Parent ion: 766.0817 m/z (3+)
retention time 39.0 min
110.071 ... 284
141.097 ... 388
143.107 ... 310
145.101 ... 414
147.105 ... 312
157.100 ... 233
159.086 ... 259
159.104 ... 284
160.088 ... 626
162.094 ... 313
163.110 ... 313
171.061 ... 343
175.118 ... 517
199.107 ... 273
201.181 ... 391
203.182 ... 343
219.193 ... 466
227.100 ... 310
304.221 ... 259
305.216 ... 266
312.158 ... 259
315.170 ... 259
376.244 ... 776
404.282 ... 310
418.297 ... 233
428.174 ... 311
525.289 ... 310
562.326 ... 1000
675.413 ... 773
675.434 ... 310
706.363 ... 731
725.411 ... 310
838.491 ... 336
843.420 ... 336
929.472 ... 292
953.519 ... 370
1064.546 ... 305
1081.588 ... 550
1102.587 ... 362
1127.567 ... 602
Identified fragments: y1 (175.118) | y4 (525.289) | y6 (725.411) | y7 (838.491) | y8 (953.519) | y9 (1081.588) | b1 (376.244) | b2 (562.326) | b3 (675.413) | b7 (1102.587) | y9-17 (1064.546) | imm H (110.071)
Top candidate: (itraq8)-AWIPSENIQDITVNVHR
Confidence: 99%
Mods: an iTRAQ 8-plex tag on the N-terminus
Formula: C95[13C]7H162N29[15N]O30
Calculated monoisotopic mass: 2295.2278 Da
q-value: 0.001
Protein: Zinc finger MYND domain-containing protein 11 (Zmynd11, Q8R5C8)
Protein's organism: Mus musculus
Measured neutral mass: 2295.223 Da
Order taken from the database: P4-N7, T12-V13, N14-H16

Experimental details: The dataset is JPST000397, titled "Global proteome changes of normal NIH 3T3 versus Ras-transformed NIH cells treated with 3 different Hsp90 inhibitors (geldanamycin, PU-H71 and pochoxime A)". Source species: Mus musculus. The sample: material: cultured fibroblast cells; time: 24 h treatment; medium: DMEM with 10% fetal bovine serum; mixed in run: normal NIH-3T3 and Ras-transformed NIH-3T3 cells treated with vehicle (DMSO), geldanamycin, PU-H71 or pochoxime A. The proteins were cleaved with trypsin. Acquisition instrument: TripleTOF 5600.